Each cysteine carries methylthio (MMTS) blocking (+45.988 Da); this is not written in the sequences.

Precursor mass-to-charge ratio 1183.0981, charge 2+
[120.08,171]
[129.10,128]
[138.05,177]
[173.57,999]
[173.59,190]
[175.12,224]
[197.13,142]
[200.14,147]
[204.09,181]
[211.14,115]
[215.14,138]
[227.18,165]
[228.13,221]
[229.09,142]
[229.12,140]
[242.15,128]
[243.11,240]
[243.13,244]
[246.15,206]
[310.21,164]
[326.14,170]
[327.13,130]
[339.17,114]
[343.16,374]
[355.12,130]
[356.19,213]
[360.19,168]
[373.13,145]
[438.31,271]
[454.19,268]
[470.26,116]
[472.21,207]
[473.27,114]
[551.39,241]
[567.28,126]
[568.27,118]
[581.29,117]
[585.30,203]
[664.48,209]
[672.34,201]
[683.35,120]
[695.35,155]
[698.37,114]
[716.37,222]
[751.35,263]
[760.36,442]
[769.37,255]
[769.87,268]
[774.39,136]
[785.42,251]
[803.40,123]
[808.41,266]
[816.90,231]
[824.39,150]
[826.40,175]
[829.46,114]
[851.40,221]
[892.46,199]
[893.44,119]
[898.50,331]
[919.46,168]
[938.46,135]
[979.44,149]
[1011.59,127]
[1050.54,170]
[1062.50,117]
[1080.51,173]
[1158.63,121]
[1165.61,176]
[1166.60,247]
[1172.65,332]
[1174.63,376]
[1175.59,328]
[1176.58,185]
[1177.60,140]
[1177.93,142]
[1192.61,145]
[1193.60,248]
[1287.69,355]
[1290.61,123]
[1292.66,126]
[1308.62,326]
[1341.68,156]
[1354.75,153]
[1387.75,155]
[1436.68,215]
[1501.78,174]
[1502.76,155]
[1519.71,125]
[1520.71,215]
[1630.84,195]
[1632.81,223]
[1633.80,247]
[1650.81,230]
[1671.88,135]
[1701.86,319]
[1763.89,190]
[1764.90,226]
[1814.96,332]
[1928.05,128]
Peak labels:
246.15 y2 +NL
360.19 y3 +N
473.27 y4 +L
373.13 b3 +EEN
472.21 b4 +V
851.40 b7 +EIH
979.44 b8 +Q
1080.51 b9 +T
1193.60 b10 +L
1308.62 b11 +D
1436.68 b12 +Q
769.37 b13++ +T
1650.81 b14 +L
1763.89 b15 +L
228.13 y2-H2O
229.12 y2-NH3
343.16 y3-NH3
585.30 y5-NH3
698.37 y6-NH3
355.12 b3-H2O
454.19 b4-H2O
1062.50 b9-H2O
1175.59 b10-H2O
1176.58 b10-NH3
1290.61 b11-H2O
1519.71 b13-H2O
1520.71 b13-NH3
760.36 b13-H2O++
1632.81 b14-H2O
1633.80 b14-NH3
816.90 b14-H2O++
938.46 b16-NH3++
470.26 int(LELN)
769.87 b13++ isotope
1764.90 b15 isotope
Suggested sequence: EENVEIHQTLDQTLLELNNL (prob. 98%)
Precursor error: +0.3 ppm; Share of listed intensity explained: 36%; Protein's organism: Mus musculus; Neutral mass: 2364.182 Da

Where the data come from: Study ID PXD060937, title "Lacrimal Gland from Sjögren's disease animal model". Origin (species): Mus musculus. The study compares the lacrimal gland proteome of a mouse model of Sjögren's disease and aqueous-deficient dry eye with wild-type control mice. Lacrimal glands from 38-week-old male NOD-derived NOR/LtJ mice and age- and sex-matched BALB/c controls were analysed by label-free quantitative proteomics. Sample conditions: material: lacrimal gland; strain: NOR/LtJ (NOD-derived); health: Sjögren's disease model (dry eye); time: 38 weeks of age; extract: urea lysate, S-Trap tryptic digest. The digestion used trypsin. MS/MS on Orbitrap Fusion ETD, fragmentation by HCD.